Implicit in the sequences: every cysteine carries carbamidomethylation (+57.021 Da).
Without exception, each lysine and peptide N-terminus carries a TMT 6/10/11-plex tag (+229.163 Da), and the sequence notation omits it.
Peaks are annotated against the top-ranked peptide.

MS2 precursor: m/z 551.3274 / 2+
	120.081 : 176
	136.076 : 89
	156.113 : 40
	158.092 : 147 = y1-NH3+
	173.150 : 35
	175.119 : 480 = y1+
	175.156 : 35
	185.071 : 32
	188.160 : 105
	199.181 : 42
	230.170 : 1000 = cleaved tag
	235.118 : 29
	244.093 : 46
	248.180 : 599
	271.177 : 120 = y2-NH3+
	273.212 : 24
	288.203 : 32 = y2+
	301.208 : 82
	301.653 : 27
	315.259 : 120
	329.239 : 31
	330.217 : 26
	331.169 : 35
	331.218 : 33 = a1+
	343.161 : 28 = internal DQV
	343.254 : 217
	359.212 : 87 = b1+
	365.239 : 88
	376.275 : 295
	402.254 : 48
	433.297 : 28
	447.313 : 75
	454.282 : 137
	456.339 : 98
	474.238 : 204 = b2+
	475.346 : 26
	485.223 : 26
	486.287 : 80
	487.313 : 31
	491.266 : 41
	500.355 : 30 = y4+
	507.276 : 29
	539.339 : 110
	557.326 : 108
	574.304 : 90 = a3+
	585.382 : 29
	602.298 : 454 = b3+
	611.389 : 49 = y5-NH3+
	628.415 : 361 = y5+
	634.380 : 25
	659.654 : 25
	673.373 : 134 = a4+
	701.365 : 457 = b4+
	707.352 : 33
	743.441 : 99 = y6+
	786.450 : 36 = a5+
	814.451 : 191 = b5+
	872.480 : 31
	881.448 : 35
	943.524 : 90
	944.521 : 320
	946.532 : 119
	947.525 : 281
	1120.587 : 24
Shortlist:
1) EDQVILR: 99%
Formula: C45[13C]4H85N12[15N]O15 | Calculated monoisotopic mass: 1100.6393 Da | Explained intensity: 50% | Cleavages seen: 6 of 6 | Source protein: Epithelial splicing regulatory protein 2 (ESRP2, Q9H6T0) | Location: 355-361 | Measured neutral mass: 1100.640 Da | Residues the ladder does not order: none

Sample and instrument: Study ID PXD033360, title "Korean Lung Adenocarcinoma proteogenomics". In terms of species, the sample is from Homo sapiens. Recorded for this sample: material: lung tissue; clinical group: never-smoker lung adenocarcinoma without EGFR or ALK alteration; extract: tryptic peptides, high-pH reversed-phase fraction, global proteome; fraction: 17. The peptides come from proteins digested with trypsin. Which instrument and fragmentation? Q Exactive and HCD.